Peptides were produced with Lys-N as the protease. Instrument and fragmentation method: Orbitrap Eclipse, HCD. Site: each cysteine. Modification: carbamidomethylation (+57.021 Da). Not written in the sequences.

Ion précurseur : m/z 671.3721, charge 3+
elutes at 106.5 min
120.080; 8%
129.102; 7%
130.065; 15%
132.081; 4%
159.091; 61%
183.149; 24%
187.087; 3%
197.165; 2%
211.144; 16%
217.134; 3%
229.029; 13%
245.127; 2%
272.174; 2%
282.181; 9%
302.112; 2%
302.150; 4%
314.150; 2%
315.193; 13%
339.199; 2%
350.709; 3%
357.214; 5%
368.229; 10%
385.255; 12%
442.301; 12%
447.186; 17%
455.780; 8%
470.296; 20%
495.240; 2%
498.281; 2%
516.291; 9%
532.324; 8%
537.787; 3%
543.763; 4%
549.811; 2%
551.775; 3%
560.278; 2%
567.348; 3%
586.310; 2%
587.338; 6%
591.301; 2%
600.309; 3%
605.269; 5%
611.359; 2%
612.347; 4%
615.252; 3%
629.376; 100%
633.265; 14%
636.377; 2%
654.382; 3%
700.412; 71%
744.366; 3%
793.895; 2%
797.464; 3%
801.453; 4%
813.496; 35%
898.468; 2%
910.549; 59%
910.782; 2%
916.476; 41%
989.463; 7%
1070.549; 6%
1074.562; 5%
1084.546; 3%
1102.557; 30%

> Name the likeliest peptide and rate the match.
KIDIPSFDWPIAPFPRL, probability 99%

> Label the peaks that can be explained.
120.08	imm(F)
159.09	imm(W)
183.15	IP-CO internal
211.14	IP internal
217.13	PF-CO internal
245.13	PF internal
282.18	PIA internal
302.11	DW internal
315.19	y5 2+
339.20	b3-H2O
350.71	y6 2+
357.21	b3
368.23	y3-NH3
385.26	y3
442.30	a4
447.19	PSFD internal
455.78	y8 2+
470.30	b4
498.28	PFPR internal
532.32	y4
551.78	b9 2+
567.35	b5
591.30	b10-H2O 2+
600.31	b10 2+
612.35	y5-NH3
629.38	y5
633.27	PSFDW internal
636.38	b6-H2O
654.38	b6
700.41	y6
801.45	b7
813.50	y7
898.47	b8-H2O
910.55	y8
916.48	b8
1074.56	a9
1084.55	b9-H2O
1102.56	b9

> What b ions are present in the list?
b3, b4, b5, b6, b7, b8, b9 and b10.

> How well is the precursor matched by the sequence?
Error in ppm: +0.7 (calculated m/z 671.3716).